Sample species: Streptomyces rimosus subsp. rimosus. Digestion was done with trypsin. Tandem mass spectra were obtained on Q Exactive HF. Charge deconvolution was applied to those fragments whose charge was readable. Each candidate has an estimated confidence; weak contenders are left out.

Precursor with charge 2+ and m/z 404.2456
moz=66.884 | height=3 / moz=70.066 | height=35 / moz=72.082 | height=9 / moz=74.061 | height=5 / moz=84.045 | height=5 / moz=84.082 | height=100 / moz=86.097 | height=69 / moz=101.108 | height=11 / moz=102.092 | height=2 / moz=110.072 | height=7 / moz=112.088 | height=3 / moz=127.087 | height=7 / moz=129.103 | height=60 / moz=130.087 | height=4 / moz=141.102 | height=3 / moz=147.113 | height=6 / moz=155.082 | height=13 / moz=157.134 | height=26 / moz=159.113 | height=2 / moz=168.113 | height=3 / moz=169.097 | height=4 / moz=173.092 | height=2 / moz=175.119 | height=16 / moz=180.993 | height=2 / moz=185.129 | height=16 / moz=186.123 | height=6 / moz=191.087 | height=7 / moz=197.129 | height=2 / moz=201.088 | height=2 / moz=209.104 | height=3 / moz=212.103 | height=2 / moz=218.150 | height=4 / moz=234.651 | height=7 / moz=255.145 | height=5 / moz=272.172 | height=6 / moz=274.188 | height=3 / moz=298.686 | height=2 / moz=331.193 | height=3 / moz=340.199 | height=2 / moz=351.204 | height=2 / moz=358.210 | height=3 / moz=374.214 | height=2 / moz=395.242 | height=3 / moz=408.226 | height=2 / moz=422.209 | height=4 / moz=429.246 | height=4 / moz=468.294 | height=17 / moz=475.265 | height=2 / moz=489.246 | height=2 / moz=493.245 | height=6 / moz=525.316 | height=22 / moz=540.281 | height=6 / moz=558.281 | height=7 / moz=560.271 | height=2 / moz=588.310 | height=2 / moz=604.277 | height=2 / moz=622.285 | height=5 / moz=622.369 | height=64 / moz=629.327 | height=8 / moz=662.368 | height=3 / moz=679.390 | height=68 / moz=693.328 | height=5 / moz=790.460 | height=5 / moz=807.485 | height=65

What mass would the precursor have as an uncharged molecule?
806.477 Da. Working: subtract the proton mass 1.00728 from the m/z, then multiply by 2.

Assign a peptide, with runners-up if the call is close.
KGPGPVPR 0.99

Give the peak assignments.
{"70.07": "imm(P)", "72.08": "imm(V)", "84.08": "imm(K-NH3)", "101.11": "a1", "112.09": "imm(R-NH3)", "168.11": "b2-H2O", "169.10": "b2-NH3", "175.12": "y1", "186.12": "b2", "212.10": "internal GPG", "234.65": "y4^2", "255.15": "y2-NH3", "272.17": "y2", "340.20": "b4", "351.20": "internal PGPV", "395.24": "prec-H2O^2", "468.29": "y4", "525.32": "y5", "622.37": "y6", "662.37": "y7-NH3", "679.39": "y7", "807.49": "prec"}

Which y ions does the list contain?
y1, y2, y4, y5, y6 and y7.

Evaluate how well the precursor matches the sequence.
The calculated m/z equals 404.2454; accordingly, the error equals +0.5 ppm.

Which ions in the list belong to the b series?
b2 and b4.